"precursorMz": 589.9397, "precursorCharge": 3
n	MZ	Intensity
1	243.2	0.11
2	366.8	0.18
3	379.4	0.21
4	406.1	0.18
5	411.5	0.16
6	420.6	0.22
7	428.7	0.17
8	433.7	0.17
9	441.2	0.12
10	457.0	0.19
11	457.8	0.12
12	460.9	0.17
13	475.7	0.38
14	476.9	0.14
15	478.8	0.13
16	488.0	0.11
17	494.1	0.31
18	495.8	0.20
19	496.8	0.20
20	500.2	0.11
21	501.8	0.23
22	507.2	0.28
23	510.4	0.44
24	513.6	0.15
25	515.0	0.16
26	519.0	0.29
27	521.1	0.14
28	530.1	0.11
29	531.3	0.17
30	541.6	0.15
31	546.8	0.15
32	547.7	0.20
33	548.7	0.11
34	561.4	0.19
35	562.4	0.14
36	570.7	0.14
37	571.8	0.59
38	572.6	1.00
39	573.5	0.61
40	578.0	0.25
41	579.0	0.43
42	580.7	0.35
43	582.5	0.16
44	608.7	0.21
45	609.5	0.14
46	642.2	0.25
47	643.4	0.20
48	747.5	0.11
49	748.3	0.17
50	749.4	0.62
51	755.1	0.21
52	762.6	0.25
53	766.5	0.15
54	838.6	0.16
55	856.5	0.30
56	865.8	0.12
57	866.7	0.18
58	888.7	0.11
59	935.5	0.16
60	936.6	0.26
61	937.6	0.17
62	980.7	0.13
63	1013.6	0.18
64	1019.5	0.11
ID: LRENELTYYC[+57.0215]C[+47.9847]KK - probable
Precursor mass error: +0.3 ppm
Matched intensity: 17%
Bond coverage: 5 of 12
From protein: CD59 glycoprotein (CD59, P13987)
Measured neutral mass: 1766.797 Da
Order taken from the database: L1-E5, Y9-C11
Ions assigned:
749.4 y5
1013.6 y7
507.2 y7 2+
642.2 b5
856.5 b7
428.7 b7 2+
1019.5 b8
510.4 b8 2+
747.5 b11 2+

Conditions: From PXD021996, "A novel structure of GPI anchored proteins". Origin (species): Homo sapiens. The study asks how GPI anchors are linked to proteins when the third mannose or its ethanolamine-phosphate is missing. Tagged CD59 was released by PI-PLC from wild type and PIGB-knockout HEK293 cells, purified, and the GPI-linked C-terminal peptide was analysed by LC-MS. Cleavage enzyme: trypsin. MS used: LTQ Orbitrap Velos. MS2 resolution: low (0.5 m/z tolerance).